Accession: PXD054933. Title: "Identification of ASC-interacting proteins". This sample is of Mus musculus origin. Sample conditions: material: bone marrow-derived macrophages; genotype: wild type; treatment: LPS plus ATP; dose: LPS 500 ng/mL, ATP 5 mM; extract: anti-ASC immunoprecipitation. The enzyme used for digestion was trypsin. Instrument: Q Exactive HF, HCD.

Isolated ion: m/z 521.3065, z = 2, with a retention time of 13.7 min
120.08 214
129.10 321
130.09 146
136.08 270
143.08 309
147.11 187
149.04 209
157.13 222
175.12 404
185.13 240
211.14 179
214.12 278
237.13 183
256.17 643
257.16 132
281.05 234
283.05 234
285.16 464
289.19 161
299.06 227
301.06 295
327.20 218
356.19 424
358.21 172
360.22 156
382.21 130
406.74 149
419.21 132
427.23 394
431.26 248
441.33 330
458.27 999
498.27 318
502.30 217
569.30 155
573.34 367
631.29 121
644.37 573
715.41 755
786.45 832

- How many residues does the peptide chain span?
  Number of residues: 13.

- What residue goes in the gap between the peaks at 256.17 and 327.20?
  The interval measures 71.03 and matches alanine (A), residue mass 71.04.

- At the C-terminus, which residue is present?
  K = lysine.

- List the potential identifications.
  AAIAAAAAAAAAK
Est. probability: 0.99

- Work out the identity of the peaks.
  129.10 -> y1-H2O, 130.09 -> y1-NH3, 143.08 -> b2, 147.11 -> y1, 157.13 -> internal AI-CO, 185.13 -> internal AI, 214.12 -> internal AAA, 256.17 -> b3, 285.16 -> internal AAAA, 289.19 -> y3, 327.20 -> b4, 358.21 -> y9(2+), 360.22 -> y4, 431.26 -> y5, 502.30 -> y6, 573.34 -> y7, 644.37 -> y8, 715.41 -> y9, 786.45 -> y10

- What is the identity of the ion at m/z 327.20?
  mz=327.20; ion=b4; description=the first 4 residues (AAIA), charge 1+